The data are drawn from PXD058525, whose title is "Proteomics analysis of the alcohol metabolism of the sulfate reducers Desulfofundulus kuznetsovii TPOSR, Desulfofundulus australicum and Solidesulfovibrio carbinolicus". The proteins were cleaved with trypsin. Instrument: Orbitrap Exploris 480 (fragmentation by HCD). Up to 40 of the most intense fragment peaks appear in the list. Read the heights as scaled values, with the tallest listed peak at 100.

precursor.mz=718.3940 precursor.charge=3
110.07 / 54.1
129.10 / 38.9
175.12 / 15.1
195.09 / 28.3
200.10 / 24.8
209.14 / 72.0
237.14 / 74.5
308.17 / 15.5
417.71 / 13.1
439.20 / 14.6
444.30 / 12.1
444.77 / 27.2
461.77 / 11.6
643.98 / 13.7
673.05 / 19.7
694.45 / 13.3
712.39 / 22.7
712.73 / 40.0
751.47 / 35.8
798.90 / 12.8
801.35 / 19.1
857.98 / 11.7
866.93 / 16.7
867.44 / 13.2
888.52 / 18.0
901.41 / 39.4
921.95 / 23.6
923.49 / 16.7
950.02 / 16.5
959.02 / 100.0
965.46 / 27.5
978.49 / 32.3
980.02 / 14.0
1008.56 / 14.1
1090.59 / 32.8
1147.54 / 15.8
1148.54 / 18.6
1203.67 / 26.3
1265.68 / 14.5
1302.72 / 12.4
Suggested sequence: HVSDKVNAVISDHGHIVLGR
How sure: 0.99
Modifications: none; Elemental formula: C93H153N31O28; Mass error: +4.7 ppm; Intensity explained: 63%; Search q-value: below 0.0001; Source protein: CopG family transcriptional regulator (C3Y92_05410, A0A4P6HLC3); Location: 17-36; Precursor neutral mass: 2152.160 Da
Labelled peaks: 175.12 = y(1), 444.30 = y(4), 694.45 = y(6), 751.47 = y(7), 888.52 = y(8), 444.77 = y(8)^2+, 1090.59 = y(10), 1203.67 = y(11), 959.02 = y(18)^2+, 1008.56 = y(19)^2+, 237.14 = b(2), 439.20 = b(4), 798.90 = b(15)^2+, 950.02 = y(18)-18^2+, 417.71 = b(8)-17^2+, 209.14 = a(2), 712.39 = parent-18^3+, 712.73 = parent-17^3+, 195.09 = int(HG), 308.17 = int(GHI), 110.07 = Imm-H